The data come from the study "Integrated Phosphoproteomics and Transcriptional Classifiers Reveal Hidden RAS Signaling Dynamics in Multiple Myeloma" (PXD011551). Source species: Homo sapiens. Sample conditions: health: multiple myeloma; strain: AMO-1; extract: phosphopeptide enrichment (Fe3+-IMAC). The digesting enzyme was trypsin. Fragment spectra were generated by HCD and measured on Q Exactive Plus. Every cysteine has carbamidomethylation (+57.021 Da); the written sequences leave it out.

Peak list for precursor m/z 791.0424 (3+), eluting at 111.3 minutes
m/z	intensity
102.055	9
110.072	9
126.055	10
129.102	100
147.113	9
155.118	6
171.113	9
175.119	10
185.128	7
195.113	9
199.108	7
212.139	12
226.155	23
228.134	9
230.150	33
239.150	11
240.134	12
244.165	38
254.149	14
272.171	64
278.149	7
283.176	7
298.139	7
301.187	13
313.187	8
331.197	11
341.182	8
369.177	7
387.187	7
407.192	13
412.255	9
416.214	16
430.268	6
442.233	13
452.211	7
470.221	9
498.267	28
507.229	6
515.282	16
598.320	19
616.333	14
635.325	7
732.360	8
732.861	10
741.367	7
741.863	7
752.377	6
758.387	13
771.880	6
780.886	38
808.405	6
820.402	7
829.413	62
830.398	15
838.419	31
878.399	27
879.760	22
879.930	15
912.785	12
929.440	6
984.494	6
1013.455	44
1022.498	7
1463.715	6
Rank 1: TKADVTPPPDGSTT(ph)HNLEVSPK (45%) or TKADVTPPPDGST(ph)THNLEVSPK (25%) or TKADVTPPPDGS(ph)TTHNLEVSPK (25%)
The fragments leave the site open.
Taxon: Homo sapiens
Neutral mass: 2370.105 Da
Peak annotations for the first candidate: 147.11 -> y1 | 244.17 -> y2 | 331.20 -> y3 | 430.27 -> y4 | 878.40 -> y16^2 | 230.15 -> b2 | 301.19 -> b3 | 416.21 -> b4 | 515.28 -> b5 | 616.33 -> b6 | 129.10 -> y1-H2O | 226.16 -> y2-H2O | 313.19 -> y3-H2O | 412.26 -> y4-H2O | 1463.72 -> y14-H3PO4 | 732.36 -> y14-H3PO4^2 | 780.89 -> y15-H3PO4^2 | 829.41 -> y16-H3PO4^2 | 879.93 -> y17-H3PO4^2 | 212.14 -> b2-H2O | 283.18 -> b3-H2O | 598.32 -> b6-H2O | 758.39 -> precursor-H3PO4^3 | 387.19 -> int ADVT | 407.19 -> int PPPD | 102.06 -> immonium E | 110.07 -> immonium H | 732.86 -> y14-H3PO4^2 isotope